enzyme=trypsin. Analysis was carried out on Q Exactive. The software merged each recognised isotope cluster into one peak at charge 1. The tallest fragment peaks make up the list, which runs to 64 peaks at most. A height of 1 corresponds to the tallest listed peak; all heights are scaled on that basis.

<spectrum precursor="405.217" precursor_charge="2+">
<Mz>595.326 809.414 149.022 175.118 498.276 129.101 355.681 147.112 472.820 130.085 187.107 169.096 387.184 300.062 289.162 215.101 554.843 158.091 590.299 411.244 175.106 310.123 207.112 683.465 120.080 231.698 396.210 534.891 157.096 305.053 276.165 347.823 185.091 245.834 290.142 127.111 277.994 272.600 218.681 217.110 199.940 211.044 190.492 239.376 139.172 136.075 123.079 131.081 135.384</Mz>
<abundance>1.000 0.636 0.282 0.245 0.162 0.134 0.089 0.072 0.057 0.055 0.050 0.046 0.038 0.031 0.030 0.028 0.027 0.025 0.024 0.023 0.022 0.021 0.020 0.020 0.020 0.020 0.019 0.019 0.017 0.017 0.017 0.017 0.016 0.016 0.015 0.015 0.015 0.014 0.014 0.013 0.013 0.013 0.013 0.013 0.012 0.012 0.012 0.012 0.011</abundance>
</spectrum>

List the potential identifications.
VDPSHVR (probable)

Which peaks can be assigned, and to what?
157.096 (PS-CO internal) | 158.091 (y1-NH3) | 175.118 (y1) | 185.091 (PS internal) | 187.107 (a2) | 215.101 (b2) | 289.162 (y5-H2O(2+)) | 355.681 (y6(2+)) | 396.210 (precursor-H2O(2+)) | 411.244 (y3) | 498.276 (y4) | 595.326 (y5)

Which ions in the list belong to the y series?
y1, y3, y4, y5 and y6.

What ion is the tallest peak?
The peak at m/z 595.326 belongs to y5, i.e. the last 5 residues (PSHVR), charge 1+.

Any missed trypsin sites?
Count: 0.